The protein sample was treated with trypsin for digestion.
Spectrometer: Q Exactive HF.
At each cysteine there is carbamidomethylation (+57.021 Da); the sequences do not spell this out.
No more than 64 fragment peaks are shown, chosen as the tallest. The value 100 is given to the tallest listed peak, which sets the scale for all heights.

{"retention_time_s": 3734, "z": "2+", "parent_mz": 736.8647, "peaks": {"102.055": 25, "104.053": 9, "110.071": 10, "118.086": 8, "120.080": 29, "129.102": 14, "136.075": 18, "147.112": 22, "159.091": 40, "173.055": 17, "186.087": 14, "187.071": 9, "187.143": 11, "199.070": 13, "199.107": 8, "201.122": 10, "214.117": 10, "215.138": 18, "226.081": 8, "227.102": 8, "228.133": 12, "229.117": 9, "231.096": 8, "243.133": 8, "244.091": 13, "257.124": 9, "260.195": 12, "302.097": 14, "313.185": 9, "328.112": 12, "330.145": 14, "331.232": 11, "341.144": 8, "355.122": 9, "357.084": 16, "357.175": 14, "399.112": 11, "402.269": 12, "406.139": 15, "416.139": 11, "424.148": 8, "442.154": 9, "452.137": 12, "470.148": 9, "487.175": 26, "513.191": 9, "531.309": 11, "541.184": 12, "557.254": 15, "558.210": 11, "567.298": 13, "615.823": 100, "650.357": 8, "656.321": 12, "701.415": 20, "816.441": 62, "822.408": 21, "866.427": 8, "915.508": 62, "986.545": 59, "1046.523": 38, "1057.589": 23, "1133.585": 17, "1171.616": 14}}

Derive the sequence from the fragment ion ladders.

The precursor is at m/z 736.8647, its charge is 2+, and its neutral mass is 1471.715 Da.

y-ion series, C-terminus onward, starting at 19.018 (water plus a proton):
y1 147.112: +128.094 = K
y2 260.195: +113.083 = L/I
y3 331.232: +71.037 = A
y4 402.269: +71.037 = A
y5 531.309: +129.040 = E
y7 701.415: +170.106 = perhaps A + V, or G + L/I (order unknown)
y8 816.441: +115.026 = D
y9 915.508: +99.067 = V
y10 986.545: +71.037 = A
y11 1057.589: +71.044 = A
y12 1171.616: +114.027 = N
Last y -> MH+ (whole peptide): 301.11 = perhaps D + W (order unknown)

b series read N-terminus first; origin at a proton (1.007):
b2 173.055: +172.048 = perhaps D + G (order unknown)
b3 302.097: +129.042 = E
b4 416.139: +114.042 = N
b5 487.175: +71.036 = A
b6 558.210: +71.035 = A

Together the steps give [gap 172.048]ENAAVD[gap 170.106]EAALK, with each open stretch written as its mass. L is written for L/I.

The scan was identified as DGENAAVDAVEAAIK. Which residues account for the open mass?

The gap of 172.048 is DG, calculated 172.048.
The gap of 170.106 is AV, calculated 170.106.
The whole peptide comes to 1471.715 Da, against 1471.715 measured.

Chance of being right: 99%
Annotated peaks: 102.055 imm(E), 129.102 y1-H2O, 147.112 y1, 173.055 b2, 257.124 int. NAA, 260.195 y2, 302.097 b3, 331.232 y3, 357.175 int. AAVD, 399.112 b4-NH3, 402.269 y4, 416.139 b4, 470.148 b5-NH3, 487.175 b5, 531.309 y5, 541.184 b6-NH3, 558.210 b6, 701.415 y7, 816.441 y8, 915.508 y9, 986.545 y10, 1057.589 y11, 1171.616 y12